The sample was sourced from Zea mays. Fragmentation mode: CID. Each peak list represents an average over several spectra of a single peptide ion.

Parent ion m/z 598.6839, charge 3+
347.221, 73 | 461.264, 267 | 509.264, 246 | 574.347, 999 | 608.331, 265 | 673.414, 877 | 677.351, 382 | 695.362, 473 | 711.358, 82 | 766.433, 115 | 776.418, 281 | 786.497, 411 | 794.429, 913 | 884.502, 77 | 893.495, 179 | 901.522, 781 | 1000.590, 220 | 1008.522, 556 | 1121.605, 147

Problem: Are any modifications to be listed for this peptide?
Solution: None.

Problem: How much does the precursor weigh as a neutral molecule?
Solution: Take the m/z, subtract 1.00728, multiply what remains by 3, and you get 1793.030 Da.

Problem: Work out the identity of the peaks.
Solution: 347.221 (y3); 461.264 (y4); 574.347 (y5); 673.414 (y6); 786.497 (y7); 901.522 (y8); 1000.590 (y9); 509.264 (b5); 608.331 (b6); 695.362 (b7); 794.429 (b8); 893.495 (b9); 1008.522 (b10); 1121.605 (b11); 884.502 (y8-NH3); 677.351 (b7-H2O); 776.418 (b8-H2O); 766.433 (a8)

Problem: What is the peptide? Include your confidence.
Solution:
1) VPTPNVSVVDLVINTVK, probability 99%

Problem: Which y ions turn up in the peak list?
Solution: y3, y4, y5, y6, y7, y8 and y9.

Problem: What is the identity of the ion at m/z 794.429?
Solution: Identity of m/z 794.429: b8 - the first 8 residues (VPTPNVSV), charge 1+.

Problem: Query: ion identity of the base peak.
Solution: m/z 574.347 is labelled y5, which refers to the last 5 residues (INTVK), charge 1+.

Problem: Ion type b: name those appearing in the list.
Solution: b5, b6, b7, b8, b9, b10 and b11.